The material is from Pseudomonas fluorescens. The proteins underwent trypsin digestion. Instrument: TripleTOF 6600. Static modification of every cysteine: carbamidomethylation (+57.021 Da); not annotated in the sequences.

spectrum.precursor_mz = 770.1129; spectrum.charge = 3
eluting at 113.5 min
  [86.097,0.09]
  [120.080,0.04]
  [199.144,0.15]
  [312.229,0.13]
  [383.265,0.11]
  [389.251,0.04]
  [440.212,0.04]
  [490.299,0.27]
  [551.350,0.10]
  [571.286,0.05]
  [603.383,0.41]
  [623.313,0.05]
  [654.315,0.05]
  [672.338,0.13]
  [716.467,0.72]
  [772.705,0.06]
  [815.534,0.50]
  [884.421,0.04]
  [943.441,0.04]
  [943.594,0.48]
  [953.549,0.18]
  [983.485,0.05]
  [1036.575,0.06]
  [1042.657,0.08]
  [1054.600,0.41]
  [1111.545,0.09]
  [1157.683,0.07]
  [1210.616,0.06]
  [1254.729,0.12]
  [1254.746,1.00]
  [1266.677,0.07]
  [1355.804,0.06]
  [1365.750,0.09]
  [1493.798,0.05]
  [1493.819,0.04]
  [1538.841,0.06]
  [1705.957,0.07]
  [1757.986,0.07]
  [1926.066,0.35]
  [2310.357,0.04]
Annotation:
- y11, 1254.746
- y6, 716.467
- y7, 815.534
- y8, 943.594
- b11, 1054.600
- y5, 603.383
- y18, 1926.066
- y4, 490.299
- b10, 953.549
- b2, 199.144
- b3, 312.229
- b4, 383.265
- b6, 551.350
- Imm-L/I, 86.097
- b14, 1365.750
- y9, 1042.657
- b13, 1266.677
- b17, 1705.957
- y10, 1157.683
- y16, 1757.986
- y12, 1355.804
- b11-H2O, 1036.575
- b15, 1493.798
- internal PAPTGF, 571.286
- internal PDVQ, 440.212
- Imm-F, 120.080
- y3, 389.251
Possible sequences: {"VVLAPAPTGFTPDVQVLLTITR": "99%"}
PTMs: none; Chemical formula: C107H178N26O30; Monoisotopic mass: 2307.3202 Da; Precursor error: -1.4 ppm; Explained intensity: 87%; Bond coverage: 14 of 21; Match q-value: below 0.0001; Precursor neutral mass: 2307.317 Da; Order not fixed by the main ion series: P5-A6, P7-F10, I20-R22